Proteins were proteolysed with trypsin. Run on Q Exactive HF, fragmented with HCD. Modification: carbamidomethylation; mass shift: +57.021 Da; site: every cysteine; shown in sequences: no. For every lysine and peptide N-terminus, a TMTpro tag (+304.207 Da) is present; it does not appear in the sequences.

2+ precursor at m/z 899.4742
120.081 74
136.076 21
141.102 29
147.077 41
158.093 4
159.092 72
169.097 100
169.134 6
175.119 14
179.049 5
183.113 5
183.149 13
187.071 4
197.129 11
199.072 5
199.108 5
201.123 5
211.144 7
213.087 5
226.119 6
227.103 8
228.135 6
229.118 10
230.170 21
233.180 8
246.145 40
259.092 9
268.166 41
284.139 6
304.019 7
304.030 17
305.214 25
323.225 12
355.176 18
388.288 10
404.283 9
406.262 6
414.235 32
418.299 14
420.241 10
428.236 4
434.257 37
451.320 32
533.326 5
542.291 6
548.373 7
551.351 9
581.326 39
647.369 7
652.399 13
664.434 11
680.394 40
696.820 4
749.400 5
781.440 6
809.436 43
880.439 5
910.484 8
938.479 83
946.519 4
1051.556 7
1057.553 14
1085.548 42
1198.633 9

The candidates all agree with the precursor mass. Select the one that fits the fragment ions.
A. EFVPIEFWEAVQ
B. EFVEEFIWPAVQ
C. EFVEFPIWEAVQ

Best fit: B

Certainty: 0.99
Labelled peaks: 169.097 -> internal-PA; 938.479 -> b5; 120.081 -> immonium F; 159.092 -> immonium W; 809.436 -> b4; 1085.548 -> b6; 268.166 -> internal-PAV; 147.077 -> y1; 246.145 -> y2; 680.394 -> b3; 581.326 -> b2; 434.257 -> b1; 414.235 -> y4; 141.102 -> internal-PA-CO; 305.214 -> whole tag; 355.176 -> internal-WPA; 1057.553 -> a6; 652.399 -> a3; 229.118 -> y2-NH3; 259.092 -> internal-EE; 1198.633 -> b7; 910.484 -> a5; 284.139 -> internal-WP; 406.262 -> a1; 781.440 -> a4; 228.135 -> y2-H2O